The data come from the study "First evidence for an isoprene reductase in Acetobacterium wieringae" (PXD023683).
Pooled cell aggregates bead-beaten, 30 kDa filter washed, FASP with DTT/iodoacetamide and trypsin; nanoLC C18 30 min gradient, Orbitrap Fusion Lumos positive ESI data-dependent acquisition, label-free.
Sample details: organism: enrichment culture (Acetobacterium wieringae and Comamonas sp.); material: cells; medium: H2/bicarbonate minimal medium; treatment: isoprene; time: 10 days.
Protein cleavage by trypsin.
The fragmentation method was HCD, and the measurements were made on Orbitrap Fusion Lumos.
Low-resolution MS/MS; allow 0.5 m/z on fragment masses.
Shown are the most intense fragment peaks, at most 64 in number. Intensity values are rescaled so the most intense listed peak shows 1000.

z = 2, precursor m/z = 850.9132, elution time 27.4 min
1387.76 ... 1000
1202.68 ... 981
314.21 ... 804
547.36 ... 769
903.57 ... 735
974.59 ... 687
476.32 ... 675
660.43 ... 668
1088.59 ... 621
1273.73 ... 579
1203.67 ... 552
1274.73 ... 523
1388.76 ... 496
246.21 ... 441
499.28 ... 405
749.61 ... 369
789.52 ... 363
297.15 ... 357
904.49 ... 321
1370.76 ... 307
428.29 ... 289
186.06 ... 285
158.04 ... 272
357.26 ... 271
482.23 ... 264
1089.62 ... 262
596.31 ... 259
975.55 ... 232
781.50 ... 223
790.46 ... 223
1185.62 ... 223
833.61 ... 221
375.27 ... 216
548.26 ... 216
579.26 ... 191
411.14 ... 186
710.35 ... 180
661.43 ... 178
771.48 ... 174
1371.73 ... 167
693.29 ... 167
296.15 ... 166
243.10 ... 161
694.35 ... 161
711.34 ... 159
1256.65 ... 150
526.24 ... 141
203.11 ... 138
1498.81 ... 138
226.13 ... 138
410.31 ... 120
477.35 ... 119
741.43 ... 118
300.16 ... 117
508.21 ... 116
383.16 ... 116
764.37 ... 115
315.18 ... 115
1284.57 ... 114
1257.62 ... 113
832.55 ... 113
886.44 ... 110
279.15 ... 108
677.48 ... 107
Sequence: NAQNANNANELATEVK
P(correct): 99%
Alternative assignments: none found
Mods: none
Monoisotopic mass: 1699.8125 Da
Precursor mass error: -0.4 ppm
Cleavages seen: 13 of 15
Order not fixed by the main ion series: N1-A2, V15-K16
Fragment assignments:
a2: 158.04
b2: 186.06
y2: 246.21
b3-18: 296.15
b3-17: 297.15
b3: 314.21
y3-18: 357.26
y3: 375.27
b4-18: 410.31
b4-17: 411.14
b4: 428.29
y4: 476.32
y4 isotope: 477.35
b5-17: 482.23
b5: 499.28
y5: 547.36
y5 isotope: 548.26
b6-17: 596.31
y6: 660.43
y6 isotope: 661.43
b7-17: 710.35
y7-18: 771.48
y7: 789.52
y7 isotope: 790.46
y8: 903.57
y8 isotope: 904.49
y9: 974.59
y9 isotope: 975.55
y10: 1088.59
y10 isotope: 1089.62
y11-17: 1185.62
y11: 1202.68
y11 isotope: 1203.67
y12-17: 1256.65
y12-17 isotope: 1257.62
y12: 1273.73
y12 isotope: 1274.73
y13-17: 1370.76
y13-17 isotope: 1371.73
y13: 1387.76
y13 isotope: 1388.76
y14-17: 1498.81